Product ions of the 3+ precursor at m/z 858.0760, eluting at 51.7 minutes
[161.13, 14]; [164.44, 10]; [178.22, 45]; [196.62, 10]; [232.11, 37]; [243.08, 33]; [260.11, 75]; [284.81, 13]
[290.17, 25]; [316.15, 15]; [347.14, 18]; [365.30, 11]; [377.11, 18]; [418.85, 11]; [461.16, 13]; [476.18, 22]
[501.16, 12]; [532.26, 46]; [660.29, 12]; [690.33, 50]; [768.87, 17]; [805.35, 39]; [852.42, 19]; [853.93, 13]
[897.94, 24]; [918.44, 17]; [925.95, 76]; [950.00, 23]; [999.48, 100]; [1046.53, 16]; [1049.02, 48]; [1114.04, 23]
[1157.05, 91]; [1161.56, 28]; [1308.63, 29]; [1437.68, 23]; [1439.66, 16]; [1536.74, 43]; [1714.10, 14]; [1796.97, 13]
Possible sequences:
#1 VC[Carbamidomethyl]SEVFGSAIVEFDKIDSAP[Oxidation]EEK - 30%
#2 something else - 70%
Assignments:
853.93 → y15++
925.95 → y17++
999.48 → y18++
1049.02 → y19++
1157.05 → y21++
260.11 → b2
347.14 → b3
476.18 → b4
232.11 → a2
316.15 → internal SEV
377.11 → internal C[Carbamidomethyl]SE

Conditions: Proteins were cut into peptides with trypsin. Fragmentation by HCD; spectra measured on Orbitrap Fusion Lumos.